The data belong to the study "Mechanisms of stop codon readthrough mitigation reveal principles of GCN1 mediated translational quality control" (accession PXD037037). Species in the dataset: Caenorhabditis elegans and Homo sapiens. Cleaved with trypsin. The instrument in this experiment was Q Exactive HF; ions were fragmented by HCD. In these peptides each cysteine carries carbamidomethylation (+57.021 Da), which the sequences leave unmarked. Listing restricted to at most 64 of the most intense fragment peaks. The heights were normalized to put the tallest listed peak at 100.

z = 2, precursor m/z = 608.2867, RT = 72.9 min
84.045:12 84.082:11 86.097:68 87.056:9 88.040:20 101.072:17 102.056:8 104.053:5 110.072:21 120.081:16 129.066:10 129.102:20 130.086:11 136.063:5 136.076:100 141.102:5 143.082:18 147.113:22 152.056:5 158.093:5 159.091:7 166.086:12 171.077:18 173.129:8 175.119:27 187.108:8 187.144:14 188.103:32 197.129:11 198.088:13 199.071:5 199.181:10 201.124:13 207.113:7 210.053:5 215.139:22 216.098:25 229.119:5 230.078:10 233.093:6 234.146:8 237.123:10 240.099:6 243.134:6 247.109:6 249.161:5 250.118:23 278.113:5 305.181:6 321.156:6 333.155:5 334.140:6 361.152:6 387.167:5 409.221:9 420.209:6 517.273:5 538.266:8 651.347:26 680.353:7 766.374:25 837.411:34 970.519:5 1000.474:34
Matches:
- NTYADIEAYR, 0.99
Modified residues: none | Chemical formula: C53H78N14O19 | Calculated mass: 1214.5568 Da | Share of listed intensity explained: 57% | Bond coverage: 7 of 9 | Protein's organism: Caenorhabditis elegans | Measured neutral mass: 1214.559 Da | Order not fixed by the main ion series: N1-T2, A8-Y9
Fragment matches:
84.045 12 immonium E-18
84.082 11 none
86.097 68 immonium L/I
87.056 9 a1
88.040 20 immonium D
101.072 17 none
102.056 8 immonium E
104.053 5 none
110.072 21 none
120.081 16 none
129.066 10 none
129.102 20 none
130.086 11 none
136.063 5 none
136.076 100 immonium Y
141.102 5 none
143.082 18 none
147.113 22 none
152.056 5 none
158.093 5 y1-17
159.091 7 none
166.086 12 none
171.077 18 none
173.129 8 none
175.119 27 y1
187.108 8 none
187.144 14 none
188.103 32 a2
197.129 11 none
198.088 13 b2-18
199.071 5 b2-17
199.181 10 none
201.124 13 int. DI-28
207.113 7 none
210.053 5 none
215.139 22 int. IE-28
216.098 25 b2
229.119 5 int. DI
230.078 10 none
233.093 6 none
234.146 8 none
237.123 10 none
240.099 6 none
243.134 6 int. IE
247.109 6 none
249.161 5 none
250.118 23 none
278.113 5 none
305.181 6 none
321.156 6 y2-17
333.155 5 none
334.140 6 none
361.152 6 b3-18
387.167 5 none
409.221 9 y3
420.209 6 none
517.273 5 none
538.266 8 y4
651.347 26 y5
680.353 7 none
766.374 25 y6
837.411 34 y7
970.519 5 none
1000.474 34 y8